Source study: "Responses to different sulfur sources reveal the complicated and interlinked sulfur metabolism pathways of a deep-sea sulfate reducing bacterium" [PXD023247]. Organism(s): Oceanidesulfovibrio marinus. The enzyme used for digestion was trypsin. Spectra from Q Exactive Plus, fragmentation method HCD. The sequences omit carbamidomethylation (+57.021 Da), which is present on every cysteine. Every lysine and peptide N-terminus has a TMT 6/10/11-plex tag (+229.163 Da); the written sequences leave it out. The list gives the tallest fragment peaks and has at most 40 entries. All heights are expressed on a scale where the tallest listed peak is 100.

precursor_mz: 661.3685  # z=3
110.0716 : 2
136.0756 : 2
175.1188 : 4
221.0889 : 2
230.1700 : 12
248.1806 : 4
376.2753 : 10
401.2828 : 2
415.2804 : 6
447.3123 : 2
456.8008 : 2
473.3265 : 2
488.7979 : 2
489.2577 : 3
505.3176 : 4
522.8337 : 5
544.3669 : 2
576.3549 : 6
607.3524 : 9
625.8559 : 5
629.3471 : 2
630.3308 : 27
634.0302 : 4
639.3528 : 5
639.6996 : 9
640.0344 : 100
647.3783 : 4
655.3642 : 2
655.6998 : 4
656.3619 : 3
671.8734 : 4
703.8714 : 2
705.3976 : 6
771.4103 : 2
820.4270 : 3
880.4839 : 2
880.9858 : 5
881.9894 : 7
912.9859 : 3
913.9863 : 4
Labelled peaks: y1 (376.2753), y2 (505.3176), y3 (576.3549), y4 (705.3976), y5 (820.4270), b3(2+) (415.2804), b4(2+) (488.7979), b6(2+) (639.3528), b7(2+) (703.8714), prec-64(3+) (640.0344), prec-18(3+) (655.3642), whole tag (230.1700), prec-18(3+)+i (655.6998)
Best hit: KLEM(ox)WDEAEK
Conf.: 99%
PTMs: oxidation on M4
Elemental formula: C80[13C]12H147N16[15N]3O26S
Share of listed intensity explained: 57%
Bond coverage: 7 of 9
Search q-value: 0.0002
Neutral mass: 1981.084 Da
Residues whose order the peaks leave open: K1-E3